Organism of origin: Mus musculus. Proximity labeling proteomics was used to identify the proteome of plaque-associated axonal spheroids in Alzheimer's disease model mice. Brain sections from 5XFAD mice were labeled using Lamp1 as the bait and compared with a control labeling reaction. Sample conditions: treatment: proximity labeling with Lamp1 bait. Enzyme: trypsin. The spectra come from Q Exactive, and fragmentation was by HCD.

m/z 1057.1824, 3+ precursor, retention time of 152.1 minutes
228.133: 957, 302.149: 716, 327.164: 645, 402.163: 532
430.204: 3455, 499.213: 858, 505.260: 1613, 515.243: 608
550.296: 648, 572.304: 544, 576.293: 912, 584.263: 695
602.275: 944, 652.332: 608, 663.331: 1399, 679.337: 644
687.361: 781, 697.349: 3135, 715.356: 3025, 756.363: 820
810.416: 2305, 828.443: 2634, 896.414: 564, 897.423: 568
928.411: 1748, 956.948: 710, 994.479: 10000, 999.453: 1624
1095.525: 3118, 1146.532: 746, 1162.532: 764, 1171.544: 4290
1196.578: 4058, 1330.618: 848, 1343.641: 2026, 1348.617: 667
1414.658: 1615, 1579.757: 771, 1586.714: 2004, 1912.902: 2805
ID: LGGSAESLIPGFQPTQGDAFTTPSFSAGTAEK 0.99
Modifications: none
Elemental formula: C140H213N35O49
Error: +0.1 ppm
Matched intensity: 79%
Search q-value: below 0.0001
Identified fragments:
- 994.48: y10
- 1171.54: y23^2
- 1196.58: y12
- 430.20: int PGFQ
- 697.35: b8-H2O
- 1095.53: y11
- 715.36: b8
- 1912.90: y19
- 828.44: b9
- 1343.64: y13
- 1586.71: y16
- 505.26: y5
- 663.33: y7
- 228.13: b3
- 602.28: b7
- 576.29: y6
- 499.21: int PTQGD
- 687.36: a8
- 1162.53: y23-H2O^2
- 302.15: int PGF
- 956.95: y19^2
- 584.26: b7-H2O
- 327.16: int QPT
- 515.24: b6
- 897.42: y9
- 402.16: int TQGD